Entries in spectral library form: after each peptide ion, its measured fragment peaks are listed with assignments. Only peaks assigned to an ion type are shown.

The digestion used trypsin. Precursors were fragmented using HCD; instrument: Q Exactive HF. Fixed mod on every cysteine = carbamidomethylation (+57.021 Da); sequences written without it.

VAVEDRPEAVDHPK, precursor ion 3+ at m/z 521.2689
```text
1) 101.107=6 <imm K>
2) 102.055=11 <imm E>
3) 110.071=56 <imm H>
4) 112.087=5 <imm R-NH3>
5) 129.102=100 <y1-H2O>
6) 130.086=25 <y1-NH3>
7) 143.117=62 <a2>
8) 147.112=42 <y1>
9) 171.112=41 <b2>
10) 226.154=19 <y2-H2O>
11) 235.119=12 <int. HP>
12) 244.164=69 <y2>
13) 381.222=8 <y3>
14) 524.777=5 <y9²⁺>
15) 582.294=10 <y10²⁺>
16) 591.293=4 <b11²⁺>
17) 637.807=5 <y11-H2O²⁺>
18) 646.814=14 <y11²⁺>
19) 687.349=4 <y12-H2O²⁺>
20) 696.347=24 <y12²⁺>
21) 731.863=17 <y13²⁺>
```
Estimated confidence: almost certain

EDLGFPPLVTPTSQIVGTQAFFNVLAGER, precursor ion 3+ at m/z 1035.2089
```text
1) 101.071=18 <imm Q>
2) 120.081=100 <imm F>
3) 143.117=14 <int. LG-CO>
4) 171.112=15 <int. LG>
5) 175.118=63 <y1>
6) 177.101=25 <int. GF-CO>
7) 183.148=20 <int. PL-CO>
8) 187.070=18 <int. GE>
9) 205.096=22 <int. GF>
10) 211.144=22 <int. PL>
11) 230.113=17 <int. TQ>
12) 245.075=23 <b2>
13) 286.139=21 <int. DLG>
14) 308.194=39 <int. PPL>
15) 340.149=16 <b3-H2O>
16) 358.167=19 <b3>
17) 361.183=69 <y3>
18) 397.171=23 <b4-H2O>
19) 407.264=70 <int. PPLV>
20) 414.198=19 <int. PTSQ>
21) 415.183=24 <b4>
22) 432.217=47 <y4>
23) 508.313=53 <int. PPLVT>
24) 527.282=17 <int. PTSQI>
25) 534.256=45 <a5>
26) 545.305=43 <y5>
27) 562.248=54 <b5>
28) 644.370=14 <y6>
29) 758.415=34 <y7>
30) 905.483=70 <y8>
31) 968.494=24 <b9>
32) 1052.549=77 <y9>
33) 1069.546=20 <b10>
34) 1123.593=79 <y10>
35) 1234.605=14 <y11-NH3>
36) 1251.627=21 <y11>
37) 1263.160=22 <y24-NH3²⁺>
38) 1271.695=51 <y24²⁺>
39) 1391.686=14 <y13-H2O>
40) 1392.696=15 <y13-NH3>
41) 1409.706=61 <y13>
42) 1508.790=35 <y14>
```
Estimated confidence: almost certain

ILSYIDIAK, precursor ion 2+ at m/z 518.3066
```text
1) 129.102=15 <y1-H2O>
2) 130.086=6 <y1-NH3>
3) 136.075=21 <imm Y>
4) 147.112=15 <y1>
5) 157.133=24 <int. IA-CO>
6) 185.128=18 <int. IA>
7) 199.180=100 <a2>
8) 200.138=4 <y2-H2O>
9) 201.122=10 <y2-NH3>
10) 218.149=20 <y2>
11) 219.150=4 <y2 iso1>
12) 223.107=22 <int. SY-CO>
13) 227.174=21 <b2>
14) 229.117=9 <int. ID>
15) 251.101=31 <int. SY>
16) 300.154=3 <int. DIA>
17) 314.206=4 <b3>
18) 331.232=16 <y3>
19) 342.200=4 <int. IDI>
20) 346.174=4 <int. LSY-H2O>
21) 364.185=9 <int. LSY>
22) 392.179=8 <int. YID>
23) 446.258=17 <y4>
24) 479.211=33 <int. SYID>
25) 559.344=10 <y5>
26) 722.404=7 <y6>
27) 809.436=51 <y7>
28) 904.513=3 <y8-H2O>
29) 922.518=17 <y8>
```
Estimated confidence: almost certain